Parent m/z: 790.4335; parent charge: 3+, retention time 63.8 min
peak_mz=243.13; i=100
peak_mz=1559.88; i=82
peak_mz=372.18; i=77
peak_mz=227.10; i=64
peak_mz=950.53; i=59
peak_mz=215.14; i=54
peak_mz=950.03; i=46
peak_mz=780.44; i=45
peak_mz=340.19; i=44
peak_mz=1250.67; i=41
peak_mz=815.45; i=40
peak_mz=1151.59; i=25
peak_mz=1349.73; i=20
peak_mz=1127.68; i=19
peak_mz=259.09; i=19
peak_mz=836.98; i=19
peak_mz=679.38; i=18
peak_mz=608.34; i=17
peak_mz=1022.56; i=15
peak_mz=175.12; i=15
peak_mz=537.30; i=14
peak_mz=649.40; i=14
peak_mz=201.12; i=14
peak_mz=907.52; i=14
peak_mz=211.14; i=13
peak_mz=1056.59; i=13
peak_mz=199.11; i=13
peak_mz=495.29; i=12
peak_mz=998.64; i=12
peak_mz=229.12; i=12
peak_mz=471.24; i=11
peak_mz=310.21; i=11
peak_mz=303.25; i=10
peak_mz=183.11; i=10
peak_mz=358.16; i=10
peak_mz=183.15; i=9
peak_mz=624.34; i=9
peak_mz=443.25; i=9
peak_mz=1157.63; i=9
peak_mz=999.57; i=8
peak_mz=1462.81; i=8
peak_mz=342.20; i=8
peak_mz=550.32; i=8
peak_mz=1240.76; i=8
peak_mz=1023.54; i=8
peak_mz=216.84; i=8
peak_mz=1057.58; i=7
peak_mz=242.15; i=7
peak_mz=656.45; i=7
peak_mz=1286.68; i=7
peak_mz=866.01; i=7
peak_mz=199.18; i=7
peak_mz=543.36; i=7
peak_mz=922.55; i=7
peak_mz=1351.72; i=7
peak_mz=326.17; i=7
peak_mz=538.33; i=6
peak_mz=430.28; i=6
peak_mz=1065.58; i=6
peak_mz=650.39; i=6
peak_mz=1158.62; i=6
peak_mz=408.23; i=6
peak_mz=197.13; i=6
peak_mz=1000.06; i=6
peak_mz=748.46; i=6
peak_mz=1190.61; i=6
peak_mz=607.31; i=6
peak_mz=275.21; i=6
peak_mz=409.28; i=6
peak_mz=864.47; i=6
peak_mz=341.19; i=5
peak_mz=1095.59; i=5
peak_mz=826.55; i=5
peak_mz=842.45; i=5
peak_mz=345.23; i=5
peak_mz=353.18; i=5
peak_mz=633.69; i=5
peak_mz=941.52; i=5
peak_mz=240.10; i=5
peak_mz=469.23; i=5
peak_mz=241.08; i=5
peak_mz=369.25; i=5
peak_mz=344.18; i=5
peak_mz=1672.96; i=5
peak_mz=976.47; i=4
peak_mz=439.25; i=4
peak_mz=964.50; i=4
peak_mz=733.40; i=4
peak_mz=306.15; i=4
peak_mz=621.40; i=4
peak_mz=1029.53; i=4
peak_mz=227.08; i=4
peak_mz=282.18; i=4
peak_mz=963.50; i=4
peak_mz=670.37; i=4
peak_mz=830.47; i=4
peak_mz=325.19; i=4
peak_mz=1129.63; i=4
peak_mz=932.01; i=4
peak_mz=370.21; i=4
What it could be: {"IEEVPELPLVVEDK(+56.03)VEGYKK": "90%"}
Elemental formula: C109H177N23O35 | Theoretical neutral mass: 2368.2777 Da | Mass error: +0.4 ppm | Explained intensity: 68% | Backbone bonds with an ion: 14 of 19 | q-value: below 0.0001 | Precursor neutral mass: 2368.279 Da
Fragment annotation: 183.15 int LP-CO | 197.13 int VP | 199.11 int PE-CO | 201.12 int EV-CO | 211.14 int LP | 215.14 a(2) | 227.10 int PE | 229.12 int EV | 241.08 int EE-H2O | 243.13 b(2) | 259.09 int EE | 275.21 y(2) | 310.21 int PLV | 326.17 int EVP | 340.19 int PEL | 344.18 a(3) | 358.16 int EEV | 372.18 b(3) | 409.28 int PLVV | 439.25 int VPEL | 443.25 a(4) | 471.24 b(4) | 495.29 y(4) | 538.33 int PLVVE | 550.32 int PELPL | 607.31 y(5)-NH3 | 624.34 y(5) | 780.44 y(13)++ | 836.98 y(14)++ | 864.47 b(15)-H2O++ | 907.52 y(7) | 941.52 y(16)-NH3++ | 950.03 y(16)++ | 950.53 y(16)++ M+1 | 999.57 y(17)++ | 1022.56 y(8) | 1151.59 y(9) | 1250.67 y(10) | 1349.73 y(11) | 1462.81 y(12) | 1559.88 y(13) | 1672.96 y(14)

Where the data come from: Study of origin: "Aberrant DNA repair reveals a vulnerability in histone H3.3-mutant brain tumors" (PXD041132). Organism(s): Homo sapiens. Cleaved with trypsin. Instrument: Q Exactive HF (fragmentation by HCD).